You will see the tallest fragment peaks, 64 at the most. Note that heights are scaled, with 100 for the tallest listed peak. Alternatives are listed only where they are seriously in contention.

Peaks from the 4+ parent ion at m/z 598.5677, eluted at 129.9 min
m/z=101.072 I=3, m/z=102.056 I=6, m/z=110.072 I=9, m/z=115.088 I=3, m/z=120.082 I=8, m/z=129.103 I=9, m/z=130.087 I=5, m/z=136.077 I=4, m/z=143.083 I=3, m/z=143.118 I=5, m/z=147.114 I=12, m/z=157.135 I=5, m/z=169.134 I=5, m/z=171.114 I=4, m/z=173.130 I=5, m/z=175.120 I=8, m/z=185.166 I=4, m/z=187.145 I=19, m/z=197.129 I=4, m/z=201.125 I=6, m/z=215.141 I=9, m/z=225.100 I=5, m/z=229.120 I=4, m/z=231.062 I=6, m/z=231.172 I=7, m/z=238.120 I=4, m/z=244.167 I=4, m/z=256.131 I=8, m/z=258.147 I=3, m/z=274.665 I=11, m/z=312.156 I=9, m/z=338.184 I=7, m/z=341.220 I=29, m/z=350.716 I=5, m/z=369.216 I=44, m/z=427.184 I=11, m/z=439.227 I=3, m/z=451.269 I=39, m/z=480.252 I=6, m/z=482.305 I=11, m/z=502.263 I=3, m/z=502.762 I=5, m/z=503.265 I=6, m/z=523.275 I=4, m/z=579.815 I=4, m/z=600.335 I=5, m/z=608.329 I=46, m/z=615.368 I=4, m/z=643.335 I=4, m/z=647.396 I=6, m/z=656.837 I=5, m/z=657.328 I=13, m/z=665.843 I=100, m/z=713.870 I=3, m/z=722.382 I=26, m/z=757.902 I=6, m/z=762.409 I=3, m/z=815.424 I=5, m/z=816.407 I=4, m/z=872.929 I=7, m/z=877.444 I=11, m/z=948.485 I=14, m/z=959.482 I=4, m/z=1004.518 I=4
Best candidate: HSLLPVDDAIN[Deamidated]GLSEEQRQLR
Conf.: secure, 99%
PTMs: deamidation on N11
Elemental formula: C101H167N31O36
Error: +9.5 ppm
Explained intensity: 64%
Protein match: Isovaleryl-CoA dehydrogenase, mitochondrial (IVD, P26440)
Species: Homo sapiens
Residues whose order the peaks leave open: H1-S2, S14-E16, Q17-L20
Fragment ions: Imm-Q 101.072, Imm-E 102.056, Imm-H 110.072, int(GL-CO) 143.118, int(PV-CO) 169.134, int(GL) 171.114, int(SL-CO) 173.130, y1 175.120, int(PV) 197.129, int(SL) 201.125, b2 225.100, int(IN[Deamidated]) 229.120, int(DD) 231.062, int(GLS) 258.147, b5^2 274.665, int(PVD) 312.156, b3 338.184, y5^2 350.716, int(PVDD) 427.184, b8^2 439.227, b4 451.269, y8^2 523.275, y9^2 579.815, y10^2 608.329, b6 647.396, y11-H2O^2 656.837, y11-NH3^2 657.328, y11^2 665.843, y12-NH3^2 713.870, y12^2 722.382, y13^2 757.902, y14^2 815.424, y15^2 872.929, b8 877.444, b9 948.485

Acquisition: Sampled organism(s): Homo sapiens. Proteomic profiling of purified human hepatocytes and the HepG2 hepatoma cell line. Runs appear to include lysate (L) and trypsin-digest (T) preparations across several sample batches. Conditions of this sample: method: Q Exactive, LC-MS/MS. Which fragmentation method? HCD.